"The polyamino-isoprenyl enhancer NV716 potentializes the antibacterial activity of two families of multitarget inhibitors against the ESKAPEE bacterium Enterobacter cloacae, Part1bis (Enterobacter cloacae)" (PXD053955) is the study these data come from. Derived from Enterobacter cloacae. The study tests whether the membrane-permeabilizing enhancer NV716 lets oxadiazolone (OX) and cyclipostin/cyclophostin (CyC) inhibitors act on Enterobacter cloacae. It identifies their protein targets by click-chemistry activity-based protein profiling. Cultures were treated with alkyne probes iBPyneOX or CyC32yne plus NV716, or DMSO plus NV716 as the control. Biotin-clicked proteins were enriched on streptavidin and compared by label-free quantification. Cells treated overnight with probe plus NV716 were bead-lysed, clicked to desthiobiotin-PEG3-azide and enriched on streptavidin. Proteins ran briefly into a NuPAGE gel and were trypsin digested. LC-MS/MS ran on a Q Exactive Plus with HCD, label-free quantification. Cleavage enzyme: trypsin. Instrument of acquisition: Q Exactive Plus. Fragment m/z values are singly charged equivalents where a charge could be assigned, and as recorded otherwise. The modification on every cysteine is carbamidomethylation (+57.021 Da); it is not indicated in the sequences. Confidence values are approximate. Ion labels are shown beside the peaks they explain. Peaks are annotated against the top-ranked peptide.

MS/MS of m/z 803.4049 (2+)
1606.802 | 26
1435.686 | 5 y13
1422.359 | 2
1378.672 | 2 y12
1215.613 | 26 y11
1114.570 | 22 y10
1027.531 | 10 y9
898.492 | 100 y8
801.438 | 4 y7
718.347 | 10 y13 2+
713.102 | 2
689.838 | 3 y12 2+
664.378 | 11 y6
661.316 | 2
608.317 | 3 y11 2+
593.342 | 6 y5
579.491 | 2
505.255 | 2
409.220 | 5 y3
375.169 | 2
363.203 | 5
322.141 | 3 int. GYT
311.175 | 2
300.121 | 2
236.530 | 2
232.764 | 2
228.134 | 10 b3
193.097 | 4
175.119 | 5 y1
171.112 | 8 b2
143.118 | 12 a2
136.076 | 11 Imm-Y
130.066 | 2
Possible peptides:
1) AVGYTSEPHAAIAYR, probability 0.99
Calculated monoisotopic mass: 1604.7947 Da
Mass error: +0.3 ppm
Bonds covered: 11 of 14
Measured neutral mass: 1604.795 Da
Order not shown by the fragments: A1-V2, A11-I12, A13-Y14